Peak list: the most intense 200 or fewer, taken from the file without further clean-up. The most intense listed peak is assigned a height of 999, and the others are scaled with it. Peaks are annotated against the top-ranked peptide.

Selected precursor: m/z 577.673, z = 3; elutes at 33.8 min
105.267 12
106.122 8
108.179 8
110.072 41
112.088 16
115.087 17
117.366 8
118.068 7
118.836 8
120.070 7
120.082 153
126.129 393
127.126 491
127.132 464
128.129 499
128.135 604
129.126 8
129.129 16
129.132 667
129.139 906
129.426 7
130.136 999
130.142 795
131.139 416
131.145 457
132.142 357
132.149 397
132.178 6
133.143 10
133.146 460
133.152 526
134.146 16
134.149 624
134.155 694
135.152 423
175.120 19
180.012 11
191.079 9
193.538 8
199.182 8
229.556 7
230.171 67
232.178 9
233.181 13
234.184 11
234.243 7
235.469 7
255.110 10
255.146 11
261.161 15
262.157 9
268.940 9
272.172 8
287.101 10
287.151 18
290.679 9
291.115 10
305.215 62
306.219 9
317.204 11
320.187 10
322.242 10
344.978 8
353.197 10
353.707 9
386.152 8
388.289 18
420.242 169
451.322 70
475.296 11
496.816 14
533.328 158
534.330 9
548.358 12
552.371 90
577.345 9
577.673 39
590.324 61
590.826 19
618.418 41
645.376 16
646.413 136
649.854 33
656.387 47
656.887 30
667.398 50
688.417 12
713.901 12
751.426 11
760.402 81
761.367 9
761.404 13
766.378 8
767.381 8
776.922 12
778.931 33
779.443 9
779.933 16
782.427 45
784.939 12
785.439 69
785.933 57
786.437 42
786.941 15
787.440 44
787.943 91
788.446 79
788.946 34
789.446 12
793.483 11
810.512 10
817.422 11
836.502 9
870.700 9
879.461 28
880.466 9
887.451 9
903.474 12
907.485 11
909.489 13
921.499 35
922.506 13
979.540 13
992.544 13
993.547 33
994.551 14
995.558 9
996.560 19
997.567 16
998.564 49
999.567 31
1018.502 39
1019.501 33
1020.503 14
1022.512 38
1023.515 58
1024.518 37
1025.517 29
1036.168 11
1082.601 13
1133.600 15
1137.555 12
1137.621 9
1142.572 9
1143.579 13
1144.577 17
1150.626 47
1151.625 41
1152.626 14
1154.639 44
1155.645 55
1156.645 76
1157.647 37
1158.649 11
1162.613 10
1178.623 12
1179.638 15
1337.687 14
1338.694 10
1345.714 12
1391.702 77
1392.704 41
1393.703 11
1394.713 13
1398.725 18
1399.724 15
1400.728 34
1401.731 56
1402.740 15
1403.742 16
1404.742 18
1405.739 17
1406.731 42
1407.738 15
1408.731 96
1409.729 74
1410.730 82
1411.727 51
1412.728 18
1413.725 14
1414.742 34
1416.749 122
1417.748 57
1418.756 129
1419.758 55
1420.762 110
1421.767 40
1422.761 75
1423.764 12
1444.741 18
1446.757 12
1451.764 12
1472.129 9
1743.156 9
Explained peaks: 130.14 -> reporter ion | 129.14 -> reporter ion | 130.14 -> reporter ion | 134.16 -> reporter ion | 129.13 -> reporter ion | 134.15 -> reporter ion | 128.14 -> reporter ion | 133.15 -> reporter ion | 128.13 -> reporter ion | 127.13 -> reporter ion | 127.13 -> reporter ion | 133.15 -> reporter ion | 131.15 -> reporter ion | 135.15 -> reporter ion | 131.14 -> reporter ion | 132.15 -> reporter ion | 126.13 -> reporter ion | 132.14 -> reporter ion | 420.24 -> b1 | 533.33 -> b2 | 120.08 -> immonium F | 646.41 -> b3 | 552.37 -> y2 | 451.32 -> y1 | 305.22 -> whole tag | 590.32 -> b7++ | 667.40 -> y3 | 656.39 -> y8++ | 782.43 -> y4 | 618.42 -> a3 | 577.67 -> precursor+++ | 921.50 -> y5-NH3 | 656.89 -> y8++ 13C | 590.83 -> b7++ 13C | 129.13 -> reporter ion | 134.15 -> reporter ion | 112.09 -> immonium R-NH3 | 1179.64 -> b7 | 922.51 -> y5-NH3 13C | 475.30 -> b5++ | 793.48 -> b4 | 1162.61 -> b7-NH3 | 133.14 -> reporter ion | 306.22 -> whole tag 13C | 534.33 -> b2 13C | 129.13 -> reporter ion
Likeliest peptide: [TMTpro]-DLLFRDDTK[TMTpro]
Confidence: confident
Also possible: none found
Modified residues: a TMTpro tag on the N-terminus and a TMTpro tag on K9
Monoisotopic mass: 1729.9860 Da
Intensity explained: 76%
Measured neutral mass: 1729.997 Da
Order not fixed by the main ion series: none

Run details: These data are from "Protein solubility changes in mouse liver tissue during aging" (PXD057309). Material from Mus musculus was analysed. Experimental condition: run type: fraction series; material: liver; fraction: 48. The proteins had been digested by trypsin. Instrument: Orbitrap Exploris 480 (fragmentation by HCD).